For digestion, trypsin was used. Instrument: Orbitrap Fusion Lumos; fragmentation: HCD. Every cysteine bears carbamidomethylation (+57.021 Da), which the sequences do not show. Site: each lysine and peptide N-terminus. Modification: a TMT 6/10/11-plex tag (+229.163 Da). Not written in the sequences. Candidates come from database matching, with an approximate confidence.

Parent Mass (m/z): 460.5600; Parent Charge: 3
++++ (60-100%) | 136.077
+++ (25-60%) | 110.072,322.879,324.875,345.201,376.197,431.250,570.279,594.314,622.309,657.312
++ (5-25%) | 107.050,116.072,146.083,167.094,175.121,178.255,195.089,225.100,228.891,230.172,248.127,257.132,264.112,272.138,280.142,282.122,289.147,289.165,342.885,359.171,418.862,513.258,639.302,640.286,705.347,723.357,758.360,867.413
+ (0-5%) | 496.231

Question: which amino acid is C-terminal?
Arginine, i.e. R.

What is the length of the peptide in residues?
Its length is 10 residues.

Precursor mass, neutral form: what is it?
Mass (neutral) 1378.658 Da, computed as (m/z − 1.00728) × 3.

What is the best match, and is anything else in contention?
DNYTSGHSNR, confident, 99%

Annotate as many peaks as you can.
110.072 -> immonium H, 136.077 -> immonium Y, 167.094 -> internal GH-CO, 175.121 -> y1, 195.089 -> internal GH, 225.100 -> internal HS, 230.172 -> tag ion, 248.127 -> y4-H2O++, 257.132 -> y4++, 264.112 -> internal SGH-H2O, 272.138 -> y2-NH3, 282.122 -> internal SGH, 289.165 -> y2, 345.201 -> b1, 359.171 -> y3-NH3, 376.197 -> y3, 431.250 -> a2, 496.231 -> y4-NH3, 513.258 -> y4, 570.279 -> y5, 594.314 -> a3, 622.309 -> b3, 639.302 -> y6-H2O, 640.286 -> y6-NH3, 657.312 -> y6, 705.347 -> b4-H2O, 723.357 -> b4, 758.360 -> y7, 867.413 -> b6

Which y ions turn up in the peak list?
y1, y2, y3, y4, y5, y6 and y7.

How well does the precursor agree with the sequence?
Since the calculated m/z is 460.5549, the error works out to +11.1 ppm.

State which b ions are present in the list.
b1, b3, b4 and b6.

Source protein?
Metal dependent phosphohydrolase (Dhaf_0244, B8G0P3), residues 30 to 39.